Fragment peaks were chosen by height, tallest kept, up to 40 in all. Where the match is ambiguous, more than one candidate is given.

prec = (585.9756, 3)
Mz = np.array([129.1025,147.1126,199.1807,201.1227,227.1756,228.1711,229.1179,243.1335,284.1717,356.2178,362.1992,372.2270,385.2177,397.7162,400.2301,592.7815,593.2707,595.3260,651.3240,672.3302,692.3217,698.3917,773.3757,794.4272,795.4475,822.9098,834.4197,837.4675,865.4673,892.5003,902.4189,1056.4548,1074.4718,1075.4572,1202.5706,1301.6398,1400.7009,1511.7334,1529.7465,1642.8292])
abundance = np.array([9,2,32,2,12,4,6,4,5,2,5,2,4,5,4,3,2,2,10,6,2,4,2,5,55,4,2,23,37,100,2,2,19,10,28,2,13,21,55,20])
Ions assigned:
* 147.1126 = y1 +K
* 284.1717 = y2 +H
* 385.2177 = y3 +T
* 672.3302 = y6 +SAE
* 773.3757 = y7 +T
* 902.4189 = y8 +E
* 1074.4718 = y10 +GD
* 1202.5706 = y11 +K
* 1301.6398 = y12 +V
* 651.3240 = y12++
* 1400.7009 = y13 +V
* 1529.7465 = y14 +E
* 1642.8292 = y15 +L
* 227.1756 = b2 +LL
* 356.2178 = b3 +E
* 129.1025 = y1-H2O
* 1056.4548 = y10-H2O
* 592.7815 = y11-H2O++
* 593.2707 = y11-NH3++
* 1511.7334 = y14-H2O
* 837.4675 = b8-NH3
* 199.1807 = a2
* 201.1227 = int(EV-CO)
* 228.1711 = int(VK)
* 229.1179 = int(EV)
* 243.1335 = int(LE)
Proposed sequence: LLEVVKGDETSAETHK, 0.99
Monoisotopic mass: 1754.9050 Da
Precursor error: -0.0 ppm
Share of listed intensity explained: 55%
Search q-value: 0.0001
Protein match: 3-hydroxyacyl-CoA dehydrogenase (LOC113503790, A0A7E5WMX2)
Protein's organism: Trichoplusia ni
Order not fixed by the main ion series: G7-D8, S11-E13

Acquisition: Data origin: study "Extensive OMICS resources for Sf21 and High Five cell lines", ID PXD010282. Species in the dataset: Spodoptera frugiperda and Trichoplusia ni. Protein digestion was performed with trypsin. Charge deconvolution was applied to those fragments whose charge was readable.